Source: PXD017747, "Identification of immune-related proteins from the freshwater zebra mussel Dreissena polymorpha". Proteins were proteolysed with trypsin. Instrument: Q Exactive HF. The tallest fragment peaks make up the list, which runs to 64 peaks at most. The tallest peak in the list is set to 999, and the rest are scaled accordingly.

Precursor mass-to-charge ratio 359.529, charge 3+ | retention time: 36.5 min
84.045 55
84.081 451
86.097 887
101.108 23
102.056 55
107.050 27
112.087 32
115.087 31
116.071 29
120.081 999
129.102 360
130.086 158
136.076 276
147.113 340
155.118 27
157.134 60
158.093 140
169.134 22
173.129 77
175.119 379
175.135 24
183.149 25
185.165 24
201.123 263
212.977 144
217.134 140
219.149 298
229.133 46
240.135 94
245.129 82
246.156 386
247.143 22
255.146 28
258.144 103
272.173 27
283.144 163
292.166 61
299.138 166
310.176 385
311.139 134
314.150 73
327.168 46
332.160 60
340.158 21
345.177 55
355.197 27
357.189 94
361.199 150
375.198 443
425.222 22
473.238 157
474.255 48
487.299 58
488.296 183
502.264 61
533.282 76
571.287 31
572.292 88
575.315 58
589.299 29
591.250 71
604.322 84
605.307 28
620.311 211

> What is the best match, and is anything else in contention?
1. KEPFSIEAR - 99%

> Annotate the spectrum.
84.045 (imm E-H2O), 84.081 (imm K-NH3), 86.097 (imm L/I), 101.108 (a1), 102.056 (imm E), 112.087 (imm R-NH3), 120.081 (imm F), 158.093 (y1-NH3), 173.129 (int SI-CO), 175.119 (y1), 201.123 (int SI), 217.134 (int PF-CO), 240.135 (b2-H2O), 245.129 (int PF), 246.156 (y2), 258.144 (b2), 314.150 (int PFS-H2O), 332.160 (int PFS), 355.197 (b3), 357.189 (y3-H2O), 375.198 (y3), 502.264 (b4), 571.287 (b5-H2O), 575.315 (y5), 589.299 (b5)

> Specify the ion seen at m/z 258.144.
m/z 258.144 is assigned as b2, that is, the first 2 residues (KE), charge 1+.

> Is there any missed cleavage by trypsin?
1 skipped, after K1.